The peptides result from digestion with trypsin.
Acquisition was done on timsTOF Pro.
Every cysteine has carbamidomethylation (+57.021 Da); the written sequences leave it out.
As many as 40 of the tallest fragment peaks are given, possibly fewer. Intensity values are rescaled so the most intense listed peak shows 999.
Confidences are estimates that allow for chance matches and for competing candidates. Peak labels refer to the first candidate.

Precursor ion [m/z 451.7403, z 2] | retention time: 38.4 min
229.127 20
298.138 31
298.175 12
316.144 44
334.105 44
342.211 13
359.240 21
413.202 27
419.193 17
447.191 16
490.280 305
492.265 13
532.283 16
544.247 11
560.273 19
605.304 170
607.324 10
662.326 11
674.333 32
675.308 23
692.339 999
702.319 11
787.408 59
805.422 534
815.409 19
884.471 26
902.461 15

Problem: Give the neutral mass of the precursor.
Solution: Evaluating 2 × (m/z − 1.00728) gives 901.466 Da.

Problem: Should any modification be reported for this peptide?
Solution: No, there is none to report.

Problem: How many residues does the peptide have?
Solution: 8 residues in total.

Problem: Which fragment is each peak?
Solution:
y2-NH3 229.127
b3 298.175
SDM internal 334.105
y3-NH3 342.211
y3 359.240
b4 413.202
LSDM internal 447.191
y4 490.280
b5 544.247
y5 605.304
y6-H2O 674.333
y6-NH3 675.308
y6 692.339
y7-H2O 787.408
y7 805.422

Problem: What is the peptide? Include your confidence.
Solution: PLSDMIAR
Estimated probability: 99%

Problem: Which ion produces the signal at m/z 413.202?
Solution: For m/z 413.202, the assignment is b4: the first 4 residues (PLSD), charge 1+.